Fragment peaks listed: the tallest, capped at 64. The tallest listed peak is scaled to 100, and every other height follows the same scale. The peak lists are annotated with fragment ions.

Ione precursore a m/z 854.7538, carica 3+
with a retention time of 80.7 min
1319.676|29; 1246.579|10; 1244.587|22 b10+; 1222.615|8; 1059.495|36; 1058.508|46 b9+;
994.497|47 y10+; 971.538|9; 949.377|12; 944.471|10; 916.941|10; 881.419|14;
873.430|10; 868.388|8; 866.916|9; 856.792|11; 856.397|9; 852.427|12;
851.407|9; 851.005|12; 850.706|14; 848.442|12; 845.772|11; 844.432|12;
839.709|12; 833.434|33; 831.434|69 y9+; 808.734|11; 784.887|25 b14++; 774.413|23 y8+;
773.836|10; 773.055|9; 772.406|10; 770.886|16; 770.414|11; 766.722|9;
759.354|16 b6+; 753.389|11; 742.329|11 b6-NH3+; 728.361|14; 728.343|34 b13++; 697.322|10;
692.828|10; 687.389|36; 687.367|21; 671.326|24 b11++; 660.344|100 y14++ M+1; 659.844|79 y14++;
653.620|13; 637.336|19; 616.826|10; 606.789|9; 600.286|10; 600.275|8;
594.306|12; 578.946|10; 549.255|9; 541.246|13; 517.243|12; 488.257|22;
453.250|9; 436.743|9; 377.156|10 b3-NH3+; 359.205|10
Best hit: QHQFFALADWPGGIYGSPSIAGSR (90%)
Modifications: none | Theoretical neutral mass: 2561.2452 Da | Precursor mass error: -2.2 ppm | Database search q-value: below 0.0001 | Precursor neutral mass: 2561.240 Da

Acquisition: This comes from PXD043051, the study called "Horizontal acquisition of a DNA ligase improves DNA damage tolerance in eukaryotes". The specimen is from Adineta vaga. Experimental condition: material: whole animal soluble protein extract. Peptides were produced with trypsin as the protease. Measurements were performed with timsTOF Pro as the instrument.